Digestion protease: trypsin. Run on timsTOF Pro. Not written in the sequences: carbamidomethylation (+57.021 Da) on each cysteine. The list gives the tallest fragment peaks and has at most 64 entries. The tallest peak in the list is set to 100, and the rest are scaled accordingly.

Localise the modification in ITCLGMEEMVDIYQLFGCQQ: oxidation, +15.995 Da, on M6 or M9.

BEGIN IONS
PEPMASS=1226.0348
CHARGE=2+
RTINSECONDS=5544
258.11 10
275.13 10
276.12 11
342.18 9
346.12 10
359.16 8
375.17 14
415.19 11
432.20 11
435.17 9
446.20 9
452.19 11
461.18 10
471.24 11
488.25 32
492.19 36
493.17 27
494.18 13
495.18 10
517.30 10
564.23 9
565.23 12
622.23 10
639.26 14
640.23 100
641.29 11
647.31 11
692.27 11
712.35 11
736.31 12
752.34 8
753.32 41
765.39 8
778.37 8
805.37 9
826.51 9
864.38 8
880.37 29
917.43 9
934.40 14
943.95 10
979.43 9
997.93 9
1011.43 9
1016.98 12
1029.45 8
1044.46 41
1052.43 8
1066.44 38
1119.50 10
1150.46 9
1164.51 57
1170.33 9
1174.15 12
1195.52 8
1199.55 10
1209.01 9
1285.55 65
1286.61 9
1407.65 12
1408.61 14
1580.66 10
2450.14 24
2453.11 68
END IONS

Compatible with b7 at 805.37 and b8 at 934.40: M9. Not compatible: M6. The position is M9, as in ITCLGMEEM(ox)VDIYQLFGCQQ.

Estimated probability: 99%
Interpreted peaks: 258.11 y2-17 | 275.13 y2 | 375.17 b3 | 435.17 y3 | 488.25 b4 | 492.19 y4 | 622.23 y5-17 | 639.26 y5 | 752.34 y6 | 805.37 b7 | 934.40 b8 | 1408.61 b12